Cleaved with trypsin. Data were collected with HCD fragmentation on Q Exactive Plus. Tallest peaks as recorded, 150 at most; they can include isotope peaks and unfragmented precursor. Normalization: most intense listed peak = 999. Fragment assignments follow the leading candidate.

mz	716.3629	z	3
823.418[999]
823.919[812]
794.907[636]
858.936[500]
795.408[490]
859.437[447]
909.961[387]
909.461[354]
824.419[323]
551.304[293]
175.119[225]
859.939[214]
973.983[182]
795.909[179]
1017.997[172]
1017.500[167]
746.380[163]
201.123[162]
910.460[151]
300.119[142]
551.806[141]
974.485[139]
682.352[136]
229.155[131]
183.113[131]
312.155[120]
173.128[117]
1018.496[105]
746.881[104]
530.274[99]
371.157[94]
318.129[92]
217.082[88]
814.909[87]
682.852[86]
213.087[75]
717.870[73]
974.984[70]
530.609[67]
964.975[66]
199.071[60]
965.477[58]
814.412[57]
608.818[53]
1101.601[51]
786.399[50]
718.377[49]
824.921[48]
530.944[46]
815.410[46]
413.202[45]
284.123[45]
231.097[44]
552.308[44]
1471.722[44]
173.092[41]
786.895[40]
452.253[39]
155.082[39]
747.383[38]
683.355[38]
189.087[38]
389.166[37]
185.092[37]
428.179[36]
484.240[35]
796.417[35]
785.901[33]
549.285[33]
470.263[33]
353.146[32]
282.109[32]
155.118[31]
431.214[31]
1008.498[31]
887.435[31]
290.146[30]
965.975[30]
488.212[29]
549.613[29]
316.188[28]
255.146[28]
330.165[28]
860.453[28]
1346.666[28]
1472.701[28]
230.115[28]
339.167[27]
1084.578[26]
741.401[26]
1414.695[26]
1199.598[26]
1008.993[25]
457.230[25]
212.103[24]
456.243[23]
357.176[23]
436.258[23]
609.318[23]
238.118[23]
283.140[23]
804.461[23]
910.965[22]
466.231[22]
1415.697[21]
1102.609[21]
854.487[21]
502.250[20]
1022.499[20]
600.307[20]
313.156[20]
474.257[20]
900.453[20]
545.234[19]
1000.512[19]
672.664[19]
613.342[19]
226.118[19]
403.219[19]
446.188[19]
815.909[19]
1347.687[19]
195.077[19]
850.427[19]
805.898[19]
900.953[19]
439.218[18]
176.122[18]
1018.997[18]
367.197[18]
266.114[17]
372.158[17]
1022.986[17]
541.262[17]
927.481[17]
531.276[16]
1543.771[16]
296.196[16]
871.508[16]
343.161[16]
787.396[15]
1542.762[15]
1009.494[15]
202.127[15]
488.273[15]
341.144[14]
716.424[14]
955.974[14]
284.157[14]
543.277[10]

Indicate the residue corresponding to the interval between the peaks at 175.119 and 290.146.
gap=115.027; residue=aspartate (D); residue mass=115.027

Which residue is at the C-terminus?
Arginine, written R.

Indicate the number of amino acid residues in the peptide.
Number of residues: 20.

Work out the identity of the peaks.
y1 +R at 175.119; y2 +D at 290.146; y7 at 871.508; y7(2+) at 436.258; y9 +TE at 1101.601; y9(2+) at 551.304; y10(2+) +D at 608.818; y11(2+) +F at 682.352; y13(2+) +GA at 746.380; y14(2+) +P at 794.907; y15(2+) +G at 823.418; y16(2+) +A at 858.936; y17(2+) +T at 909.461; y18(2+) +E at 973.983; y19(2+) +S at 1017.500; b2 +LS at 201.123; b3 +E at 330.165; b4 +T at 431.214; b5 +A at 502.250; y5-NH3 at 613.342; y6-NH3 at 741.401; y7-NH3 at 854.487; y9-NH3 at 1084.578; y10-NH3 at 1199.598; y10-NH3(2+) at 600.307; y11-NH3 at 1346.666; y14-H2O(2+) at 785.901; y14-NH3(2+) at 786.399; y15-H2O(2+) at 814.412; y15-NH3(2+) at 814.909; y16-NH3(2+) at 850.427; y17-H2O(2+) at 900.453; y18-H2O(2+) at 964.975; y19-H2O(2+) at 1008.498; b2-H2O at 183.113; b3-H2O at 312.155; b4-H2O at 413.202; b5-H2O at 484.240; b6-H2O at 541.262; a2 at 173.128; a4 at 403.219; a5 at 474.257; internal-GP at 155.082; internal-TA at 173.092; internal-SE-CO at 189.087; internal-SE-H2O at 199.071; internal-GPG at 212.103; internal-ET-H2O at 213.087; internal-SE at 217.082; internal-AGP at 226.118; internal-TAG at 230.115; internal-ET at 231.097; internal-AGPG at 283.140; internal-SET-H2O at 300.119; internal-SET at 318.129; internal-SETA at 389.166; internal-PGAFD at 488.212; y1 13C at 176.122; b2 13C at 202.127; b3-H2O 13C at 313.156; y9(2+) 13C at 551.806; y9(2+) 13C2 at 552.308; y10(2+) 13C at 609.318; y11(2+) 13C at 682.852; y11(2+) 13C2 at 683.355; y13(2+) 13C at 746.881; y13(2+) 13C2 at 747.383; y14-NH3(2+) 13C at 786.895; y14-NH3(2+) 13C2 at 787.396; y14(2+) 13C at 795.408; y14(2+) 13C2 at 795.909; y14(2+) 13C3 at 796.417; y15-NH3(2+) 13C at 815.410; y15-NH3(2+) 13C2 at 815.909; y15(2+) 13C at 823.919; y15(2+) 13C2 at 824.419; y15(2+) 13C3 at 824.921; y16(2+) 13C at 859.437; y16(2+) 13C2 at 859.939; y17-H2O(2+) 13C at 900.953; y17(2+) 13C at 909.961; y17(2+) 13C2 at 910.460; y17(2+) 13C3 at 910.965; y18-H2O(2+) 13C at 965.477; y18-H2O(2+) 13C2 at 965.975; y18(2+) 13C at 974.485; y18(2+) 13C2 at 974.984; y19-H2O(2+) 13C at 1008.993; y19-H2O(2+) 13C2 at 1009.494; y19(2+) 13C at 1017.997; y19(2+) 13C2 at 1018.496; y19(2+) 13C3 at 1018.997; y9 13C at 1102.609

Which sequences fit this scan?
LSETAGPGAFDTEIQALRDR (confident)

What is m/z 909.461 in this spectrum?
The signal at m/z 909.461 corresponds to y17(2+), namely the last 17 residues (TAGPGAFDTEIQALRDR), charge 2+.

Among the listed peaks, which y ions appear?
y1, y2, y7, y9, y10, y11, y13, y14, y15, y16, y17, y18 and y19.